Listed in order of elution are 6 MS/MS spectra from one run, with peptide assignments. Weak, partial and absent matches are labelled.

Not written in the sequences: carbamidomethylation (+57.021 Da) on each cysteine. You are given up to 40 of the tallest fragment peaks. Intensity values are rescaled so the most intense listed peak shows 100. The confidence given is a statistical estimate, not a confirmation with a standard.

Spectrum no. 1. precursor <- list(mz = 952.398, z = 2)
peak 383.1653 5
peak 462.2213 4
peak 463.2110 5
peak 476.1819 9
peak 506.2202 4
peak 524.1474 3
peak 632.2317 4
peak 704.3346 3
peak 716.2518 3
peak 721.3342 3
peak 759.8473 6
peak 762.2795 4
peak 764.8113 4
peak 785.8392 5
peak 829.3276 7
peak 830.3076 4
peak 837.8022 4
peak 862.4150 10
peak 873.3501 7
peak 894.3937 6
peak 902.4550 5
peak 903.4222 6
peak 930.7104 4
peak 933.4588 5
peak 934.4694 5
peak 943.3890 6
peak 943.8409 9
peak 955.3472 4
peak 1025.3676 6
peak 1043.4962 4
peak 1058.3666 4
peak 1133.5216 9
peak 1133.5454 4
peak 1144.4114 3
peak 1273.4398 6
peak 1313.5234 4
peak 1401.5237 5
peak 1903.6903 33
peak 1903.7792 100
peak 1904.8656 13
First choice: GTEAS[Phospho]SGTEAATGLEGEEK (prob. 40%); GTEASS[Phospho]GTEAATGLEGEEK (prob. 25%); GTEASSGT[Phospho]EAATGLEGEEK (prob. 20%)
The site of the modification is ambiguous.
Interpreted peaks under the best match:
peak 383.1653 5 = n/a
peak 462.2213 4 = y4
peak 463.2110 5 = n/a
peak 476.1819 9 = n/a
peak 506.2202 4 = n/a
peak 524.1474 3 = n/a
peak 632.2317 4 = n/a
peak 704.3346 3 = y6
peak 716.2518 3 = n/a
peak 721.3342 3 = n/a
peak 759.8473 6 = y16-H3PO4²⁺
peak 762.2795 4 = n/a
peak 764.8113 4 = y15-NH3²⁺
peak 785.8392 5 = n/a
peak 829.3276 7 = n/a
peak 830.3076 4 = n/a
peak 837.8022 4 = n/a
peak 862.4150 10 = y8
peak 873.3501 7 = y17²⁺
peak 894.3937 6 = n/a
peak 902.4550 5 = n/a
peak 903.4222 6 = prec-H3PO4²⁺
peak 930.7104 4 = n/a
peak 933.4588 5 = y9
peak 934.4694 5 = y9+i
peak 943.3890 6 = prec-H2O²⁺
peak 943.8409 9 = n/a
peak 955.3472 4 = n/a
peak 1025.3676 6 = n/a
peak 1043.4962 4 = n/a
peak 1058.3666 4 = n/a
peak 1133.5216 9 = y11
peak 1133.5454 4 = n/a
peak 1144.4114 3 = n/a
peak 1273.4398 6 = n/a
peak 1313.5234 4 = b14
peak 1401.5237 5 = n/a
peak 1903.6903 33 = n/a
peak 1903.7792 100 = prec
peak 1904.8656 13 = n/a

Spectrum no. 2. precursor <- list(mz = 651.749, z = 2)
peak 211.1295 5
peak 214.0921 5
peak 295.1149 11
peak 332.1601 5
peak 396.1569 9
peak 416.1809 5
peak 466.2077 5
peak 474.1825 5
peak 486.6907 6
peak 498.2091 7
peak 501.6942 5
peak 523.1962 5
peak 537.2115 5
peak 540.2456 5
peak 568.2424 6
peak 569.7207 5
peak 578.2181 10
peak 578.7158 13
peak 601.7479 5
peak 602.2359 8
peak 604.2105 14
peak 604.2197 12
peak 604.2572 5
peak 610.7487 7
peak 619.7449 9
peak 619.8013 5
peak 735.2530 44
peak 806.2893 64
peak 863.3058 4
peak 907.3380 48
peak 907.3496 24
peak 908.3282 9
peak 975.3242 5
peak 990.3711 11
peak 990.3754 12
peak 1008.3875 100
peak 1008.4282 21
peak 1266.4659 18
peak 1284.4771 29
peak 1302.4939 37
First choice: FM[Oxidation]TTAMY[Phospho]DAR (prob. 99%)
Interpreted peaks:
peak 211.1295 5 = n/a
peak 214.0921 5 = n/a
peak 295.1149 11 = b2
peak 332.1601 5 = b3-CH4SO
peak 396.1569 9 = b3
peak 416.1809 5 = n/a
peak 466.2077 5 = n/a
peak 474.1825 5 = n/a
peak 486.6907 6 = n/a
peak 498.2091 7 = n/a
peak 501.6942 5 = n/a
peak 523.1962 5 = n/a
peak 537.2115 5 = n/a
peak 540.2456 5 = a5
peak 568.2424 6 = b5
peak 569.7207 5 = n/a
peak 578.2181 10 = y9²⁺
peak 578.7158 13 = y9²⁺+i
peak 601.7479 5 = n/a
peak 602.2359 8 = n/a
peak 604.2105 14 = y4
peak 604.2197 12 = n/a
peak 604.2572 5 = n/a
peak 610.7487 7 = n/a
peak 619.7449 9 = prec-CH4SO²⁺
peak 619.8013 5 = n/a
peak 735.2530 44 = y5
peak 806.2893 64 = y6
peak 863.3058 4 = n/a
peak 907.3380 48 = y7
peak 907.3496 24 = n/a
peak 908.3282 9 = n/a
peak 975.3242 5 = n/a
peak 990.3711 11 = n/a
peak 990.3754 12 = y8-H2O
peak 1008.3875 100 = y8
peak 1008.4282 21 = n/a
peak 1266.4659 18 = n/a
peak 1284.4771 29 = n/a
peak 1302.4939 37 = prec

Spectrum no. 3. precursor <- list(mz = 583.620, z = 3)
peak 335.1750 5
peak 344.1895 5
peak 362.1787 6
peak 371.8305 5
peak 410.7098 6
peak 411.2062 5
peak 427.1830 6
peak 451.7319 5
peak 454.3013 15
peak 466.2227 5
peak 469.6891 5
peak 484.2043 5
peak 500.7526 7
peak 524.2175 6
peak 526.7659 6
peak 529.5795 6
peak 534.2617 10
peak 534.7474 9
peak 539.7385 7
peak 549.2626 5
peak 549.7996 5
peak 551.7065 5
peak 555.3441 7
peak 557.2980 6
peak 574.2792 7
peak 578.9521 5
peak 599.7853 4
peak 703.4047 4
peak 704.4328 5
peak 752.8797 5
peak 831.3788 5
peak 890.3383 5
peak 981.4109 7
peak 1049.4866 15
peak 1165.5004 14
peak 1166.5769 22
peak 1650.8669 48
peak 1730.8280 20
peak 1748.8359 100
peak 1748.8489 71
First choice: RKHS[Phospho]EEAEFTPPLK (prob. 85%)
Interpreted peaks:
peak 335.1750 5 = n/a
peak 344.1895 5 = n/a
peak 362.1787 6 = n/a
peak 371.8305 5 = n/a
peak 410.7098 6 = b7-H3PO4²⁺
peak 411.2062 5 = n/a
peak 427.1830 6 = n/a
peak 451.7319 5 = n/a
peak 454.3013 15 = y4
peak 466.2227 5 = n/a
peak 469.6891 5 = n/a
peak 484.2043 5 = n/a
peak 500.7526 7 = n/a
peak 524.2175 6 = b8²⁺
peak 526.7659 6 = n/a
peak 529.5795 6 = n/a
peak 534.2617 10 = n/a
peak 534.7474 9 = n/a
peak 539.7385 7 = n/a
peak 549.2626 5 = n/a
peak 549.7996 5 = n/a
peak 551.7065 5 = n/a
peak 555.3441 7 = y5
peak 557.2980 6 = n/a
peak 574.2792 7 = n/a
peak 578.9521 5 = n/a
peak 599.7853 4 = n/a
peak 703.4047 4 = n/a
peak 704.4328 5 = n/a
peak 752.8797 5 = b13-H3PO4²⁺
peak 831.3788 5 = n/a
peak 890.3383 5 = n/a
peak 981.4109 7 = n/a
peak 1049.4866 15 = n/a
peak 1165.5004 14 = n/a
peak 1166.5769 22 = n/a
peak 1650.8669 48 = n/a
peak 1730.8280 20 = n/a
peak 1748.8359 100 = prec
peak 1748.8489 71 = n/a

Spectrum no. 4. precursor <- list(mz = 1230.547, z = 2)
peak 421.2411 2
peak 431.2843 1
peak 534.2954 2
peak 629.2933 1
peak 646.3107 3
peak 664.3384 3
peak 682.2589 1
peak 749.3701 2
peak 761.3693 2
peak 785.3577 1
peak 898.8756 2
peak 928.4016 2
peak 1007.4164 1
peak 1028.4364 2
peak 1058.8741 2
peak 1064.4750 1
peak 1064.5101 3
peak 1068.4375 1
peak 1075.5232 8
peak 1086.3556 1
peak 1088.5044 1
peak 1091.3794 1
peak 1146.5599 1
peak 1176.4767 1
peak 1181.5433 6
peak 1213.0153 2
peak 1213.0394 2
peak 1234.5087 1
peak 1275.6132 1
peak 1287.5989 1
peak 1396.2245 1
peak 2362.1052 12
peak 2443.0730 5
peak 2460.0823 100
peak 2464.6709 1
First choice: SLFTSQPS[Phospho]GEAEAPQTTDSPTTK (prob. 90%)
Interpreted peaks:
peak 421.2411 2 = n/a
peak 431.2843 1 = n/a
peak 534.2954 2 = n/a
peak 629.2933 1 = y12-H2O²⁺
peak 646.3107 3 = b6-H2O
peak 664.3384 3 = b6
peak 682.2589 1 = n/a
peak 749.3701 2 = y7
peak 761.3693 2 = b7
peak 785.3577 1 = n/a
peak 898.8756 2 = y17²⁺
peak 928.4016 2 = n/a
peak 1007.4164 1 = n/a
peak 1028.4364 2 = n/a
peak 1058.8741 2 = n/a
peak 1064.4750 1 = n/a
peak 1064.5101 3 = n/a
peak 1068.4375 1 = n/a
peak 1075.5232 8 = y10
peak 1086.3556 1 = n/a
peak 1088.5044 1 = n/a
peak 1091.3794 1 = n/a
peak 1146.5599 1 = y11
peak 1176.4767 1 = n/a
peak 1181.5433 6 = prec-H3PO4²⁺
peak 1213.0153 2 = n/a
peak 1213.0394 2 = n/a
peak 1234.5087 1 = n/a
peak 1275.6132 1 = y12
peak 1287.5989 1 = b13-H3PO4
peak 1396.2245 1 = n/a
peak 2362.1052 12 = n/a
peak 2443.0730 5 = n/a
peak 2460.0823 100 = prec
peak 2464.6709 1 = n/a

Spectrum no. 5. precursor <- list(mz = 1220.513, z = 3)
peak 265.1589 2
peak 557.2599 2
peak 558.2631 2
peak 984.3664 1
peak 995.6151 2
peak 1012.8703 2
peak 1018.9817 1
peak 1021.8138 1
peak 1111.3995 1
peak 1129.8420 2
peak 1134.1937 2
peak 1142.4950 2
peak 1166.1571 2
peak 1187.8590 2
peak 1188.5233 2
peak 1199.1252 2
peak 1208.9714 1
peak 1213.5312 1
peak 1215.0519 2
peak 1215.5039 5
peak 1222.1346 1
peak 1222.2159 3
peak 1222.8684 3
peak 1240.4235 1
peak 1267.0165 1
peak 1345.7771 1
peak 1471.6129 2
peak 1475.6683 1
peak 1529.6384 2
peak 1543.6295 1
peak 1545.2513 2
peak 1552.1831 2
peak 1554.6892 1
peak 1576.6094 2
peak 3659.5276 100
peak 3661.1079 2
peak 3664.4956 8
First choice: no peptide assigned

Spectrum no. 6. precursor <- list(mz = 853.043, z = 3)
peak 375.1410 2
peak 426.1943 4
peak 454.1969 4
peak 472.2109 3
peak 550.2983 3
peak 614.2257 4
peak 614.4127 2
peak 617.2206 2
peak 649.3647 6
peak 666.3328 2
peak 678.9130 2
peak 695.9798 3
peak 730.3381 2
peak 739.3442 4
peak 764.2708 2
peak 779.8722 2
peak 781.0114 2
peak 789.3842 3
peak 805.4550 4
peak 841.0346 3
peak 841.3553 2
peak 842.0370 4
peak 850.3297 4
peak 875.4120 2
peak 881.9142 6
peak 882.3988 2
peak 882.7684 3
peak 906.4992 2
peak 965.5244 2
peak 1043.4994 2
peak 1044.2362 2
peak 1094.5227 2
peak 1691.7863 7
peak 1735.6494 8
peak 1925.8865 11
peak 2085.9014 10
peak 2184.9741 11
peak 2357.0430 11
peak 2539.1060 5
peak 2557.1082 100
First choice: EAGDVCYADVY[Phospho]RDGTGVVEFVR (prob. 99%)
Interpreted peaks:
peak 375.1410 2 = n/a
peak 426.1943 4 = n/a
peak 454.1969 4 = b5-H2O
peak 472.2109 3 = b5
peak 550.2983 3 = y4
peak 614.2257 4 = b6-H2O
peak 614.4127 2 = n/a
peak 617.2206 2 = n/a
peak 649.3647 6 = y5
peak 666.3328 2 = n/a
peak 678.9130 2 = n/a
peak 695.9798 3 = n/a
peak 730.3381 2 = y12-H2O²⁺
peak 739.3442 4 = y12²⁺
peak 764.2708 2 = n/a
peak 779.8722 2 = y13-H2O²⁺
peak 781.0114 2 = n/a
peak 789.3842 3 = n/a
peak 805.4550 4 = y7
peak 841.0346 3 = n/a
peak 841.3553 2 = n/a
peak 842.0370 4 = n/a
peak 850.3297 4 = n/a
peak 875.4120 2 = n/a
peak 881.9142 6 = y15²⁺
peak 882.3988 2 = n/a
peak 882.7684 3 = n/a
peak 906.4992 2 = y8
peak 965.5244 2 = n/a
peak 1043.4994 2 = n/a
peak 1044.2362 2 = n/a
peak 1094.5227 2 = n/a
peak 1691.7863 7 = y14
peak 1735.6494 8 = b15-NH3
peak 1925.8865 11 = y16
peak 2085.9014 10 = y17
peak 2184.9741 11 = y18
peak 2357.0430 11 = y20
peak 2539.1060 5 = n/a
peak 2557.1082 100 = prec

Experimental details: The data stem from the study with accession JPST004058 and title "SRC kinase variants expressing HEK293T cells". This one is from Homo sapiens. The sample: strain: HEK293T; material: cell lysate; extract: TiO2 phosphopeptide enrichment. Enzymatic digestion was performed using trypsin.